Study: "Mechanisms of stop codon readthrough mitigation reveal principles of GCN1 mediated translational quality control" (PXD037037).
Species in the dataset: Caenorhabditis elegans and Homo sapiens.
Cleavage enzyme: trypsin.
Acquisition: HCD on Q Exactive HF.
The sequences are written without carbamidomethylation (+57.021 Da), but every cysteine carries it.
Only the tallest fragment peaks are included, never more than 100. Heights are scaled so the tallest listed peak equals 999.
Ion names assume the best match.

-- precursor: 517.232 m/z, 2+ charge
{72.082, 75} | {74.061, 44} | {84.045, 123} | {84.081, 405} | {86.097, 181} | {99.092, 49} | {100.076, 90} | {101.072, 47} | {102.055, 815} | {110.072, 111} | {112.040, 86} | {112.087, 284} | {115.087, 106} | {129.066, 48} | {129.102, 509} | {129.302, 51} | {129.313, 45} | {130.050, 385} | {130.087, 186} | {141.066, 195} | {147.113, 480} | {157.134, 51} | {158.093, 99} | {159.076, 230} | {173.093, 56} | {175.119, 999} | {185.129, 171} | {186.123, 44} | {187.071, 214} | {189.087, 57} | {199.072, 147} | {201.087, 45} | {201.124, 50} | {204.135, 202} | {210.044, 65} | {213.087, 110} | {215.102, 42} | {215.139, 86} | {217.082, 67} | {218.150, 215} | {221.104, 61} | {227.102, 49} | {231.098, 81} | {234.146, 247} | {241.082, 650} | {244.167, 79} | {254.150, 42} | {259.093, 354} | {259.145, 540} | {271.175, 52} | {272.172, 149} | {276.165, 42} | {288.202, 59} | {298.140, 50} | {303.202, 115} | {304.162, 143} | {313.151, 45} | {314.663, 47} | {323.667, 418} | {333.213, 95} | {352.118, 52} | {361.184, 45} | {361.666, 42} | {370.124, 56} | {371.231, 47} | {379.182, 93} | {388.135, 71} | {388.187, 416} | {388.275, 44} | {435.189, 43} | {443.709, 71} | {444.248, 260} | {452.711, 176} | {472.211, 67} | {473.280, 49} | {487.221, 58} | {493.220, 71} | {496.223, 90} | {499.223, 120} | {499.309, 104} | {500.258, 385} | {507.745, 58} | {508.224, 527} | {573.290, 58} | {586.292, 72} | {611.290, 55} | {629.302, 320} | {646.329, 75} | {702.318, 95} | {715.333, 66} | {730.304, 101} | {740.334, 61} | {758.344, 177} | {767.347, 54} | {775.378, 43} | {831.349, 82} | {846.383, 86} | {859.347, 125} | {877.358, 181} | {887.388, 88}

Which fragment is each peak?
175.12 -> y1, 304.16 -> y2, 259.15 -> y4^2, 646.33 -> y5, 323.67 -> y5^2, 775.38 -> y6, 388.19 -> y6^2, 452.71 -> y7^2, 130.05 -> b1, 259.09 -> b2, 388.14 -> b3, 730.30 -> b6, 859.35 -> b7, 158.09 -> y1-NH3, 500.26 -> y4-NH3, 629.30 -> y5-NH3, 314.66 -> y5-H2O^2, 758.34 -> y6-NH3, 379.18 -> y6-H2O^2, 887.39 -> y7-NH3, 443.71 -> y7-H2O^2, 241.08 -> b2-H2O, 370.12 -> b3-H2O, 102.06 -> a1, 231.10 -> a2, 831.35 -> a7, 508.22 -> precursor-H2O^2, 159.08 -> internal EG-CO, 187.07 -> internal EG, 84.05 -> immonium E-H2O, 112.09 -> immonium R-NH3

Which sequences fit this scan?
[+42.0106]-SEEEGRER
How sure: 0.99